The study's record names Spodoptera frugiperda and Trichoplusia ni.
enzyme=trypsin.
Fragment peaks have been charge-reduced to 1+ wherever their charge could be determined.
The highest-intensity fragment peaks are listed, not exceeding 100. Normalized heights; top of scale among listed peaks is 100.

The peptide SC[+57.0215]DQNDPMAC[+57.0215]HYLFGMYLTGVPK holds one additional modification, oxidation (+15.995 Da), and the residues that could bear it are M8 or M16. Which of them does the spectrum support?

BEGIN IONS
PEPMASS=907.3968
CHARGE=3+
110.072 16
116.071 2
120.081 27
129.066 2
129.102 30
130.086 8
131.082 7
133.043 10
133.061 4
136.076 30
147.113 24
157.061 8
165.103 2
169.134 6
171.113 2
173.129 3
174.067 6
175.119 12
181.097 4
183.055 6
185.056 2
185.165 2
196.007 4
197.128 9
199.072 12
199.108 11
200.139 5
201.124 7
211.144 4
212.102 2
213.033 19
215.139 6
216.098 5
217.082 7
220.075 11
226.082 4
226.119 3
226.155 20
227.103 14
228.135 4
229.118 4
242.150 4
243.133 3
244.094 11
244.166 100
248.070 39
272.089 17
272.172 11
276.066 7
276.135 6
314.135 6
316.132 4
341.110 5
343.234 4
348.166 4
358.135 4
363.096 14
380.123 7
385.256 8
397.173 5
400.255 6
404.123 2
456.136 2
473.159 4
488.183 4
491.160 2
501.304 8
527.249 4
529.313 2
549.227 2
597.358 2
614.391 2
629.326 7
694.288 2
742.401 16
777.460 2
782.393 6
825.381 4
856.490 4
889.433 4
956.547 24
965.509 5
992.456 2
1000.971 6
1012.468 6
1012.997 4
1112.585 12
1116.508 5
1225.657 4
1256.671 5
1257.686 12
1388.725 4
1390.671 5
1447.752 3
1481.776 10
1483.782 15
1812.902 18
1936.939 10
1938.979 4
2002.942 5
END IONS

The answer is M8, corresponding to SC[+57.0215]DQNDPM[+15.9949]AC[+57.0215]HYLFGMYLTGVPK. y9 at 965.509, y10 at 1112.585 and y11 at 1225.657 can be explained by M8 but not by M16.

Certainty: 85%
Fragment matches: imm(H) = 110.07, imm(F) = 120.08, y1-H2O = 129.10, y1-NH3 = 130.09, imm(C(cam)) = 133.04, imm(Y) = 136.08, y1 = 147.11, a2 = 220.08, y2-H2O = 226.16, y5-H2O²⁺ = 242.15, y2 = 244.17, b2 = 248.07, int. PM[+15.9949]A = 316.13, y3 = 343.23, int. DQN = 358.14, b3 = 363.10, y4 = 400.26, int. C[+57.0215]DQ = 404.12, int. DQND = 473.16, b4 = 491.16, y5 = 501.30, y6-NH3 = 597.36, y6 = 614.39, y7 = 777.46, y9 = 965.51, y17-NH3²⁺ = 992.46, y17²⁺ = 1000.97, y10 = 1112.59, y11 = 1225.66, y12 = 1388.73, y17-CH4SO = 1936.94